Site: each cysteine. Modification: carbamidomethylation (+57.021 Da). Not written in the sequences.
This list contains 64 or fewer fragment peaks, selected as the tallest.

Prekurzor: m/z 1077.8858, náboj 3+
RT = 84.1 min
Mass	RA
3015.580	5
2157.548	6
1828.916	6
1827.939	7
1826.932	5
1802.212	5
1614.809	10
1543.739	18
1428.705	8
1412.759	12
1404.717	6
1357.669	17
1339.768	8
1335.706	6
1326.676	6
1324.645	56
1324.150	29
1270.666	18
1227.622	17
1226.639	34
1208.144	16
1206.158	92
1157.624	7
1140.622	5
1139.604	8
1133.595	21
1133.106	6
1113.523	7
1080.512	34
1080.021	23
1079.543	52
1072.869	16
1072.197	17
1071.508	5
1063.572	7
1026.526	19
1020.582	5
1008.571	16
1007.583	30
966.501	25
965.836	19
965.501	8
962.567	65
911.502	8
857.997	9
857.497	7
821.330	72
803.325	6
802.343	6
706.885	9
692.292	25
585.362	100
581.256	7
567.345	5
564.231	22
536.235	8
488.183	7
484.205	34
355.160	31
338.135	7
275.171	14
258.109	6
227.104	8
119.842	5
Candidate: (pyro)-QPEPEQEPGMSDPLPKPLRDPLPDPLLDK
Match confidence: 90%
Elemental formula: C144H227N35O47S
Calculated monoisotopic mass: 3230.6169 Da
Intensity explained: 59%
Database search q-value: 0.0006
Protein: Pulmonary surfactant-associated protein B (SFTPB, P07988)
Neutral mass: 3230.636 Da
Ions assigned: 227.104 = internal PE, 258.109 = internal EQ, 338.135 = b_3, 355.160 = internal PEQ, 484.205 = internal EPEQ, 488.183 = internal PGMSD, 536.235 = a_5, 564.231 = b_5, 567.345 = y_5-H2O, 581.256 = internal PEPEQ, 585.362 = y_5, 692.292 = b_6, 803.325 = b_7-H2O, 821.330 = b_7, 857.497 = y_15²⁺, 857.997 = y_15²⁺ 13C, 962.567 = y_17²⁺, 965.501 = y_26³⁺, 965.836 = y_26³⁺ 13C, 1007.583 = y_9, 1072.197 = parent-NH3³⁺, 1157.624 = y_21²⁺, 1206.158 = y_22²⁺, 1270.666 = y_23²⁺, 1324.150 = b_24²⁺, 1324.645 = b_24²⁺ 13C

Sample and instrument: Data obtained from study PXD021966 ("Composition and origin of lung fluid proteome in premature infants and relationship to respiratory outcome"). This one is from Homo sapiens. The sample: material: tracheal aspirate; clinical group: intubated premature infant with lung injury. Digestion enzyme: trypsin. Mass spectrometer Q Exactive, fragmentation HCD.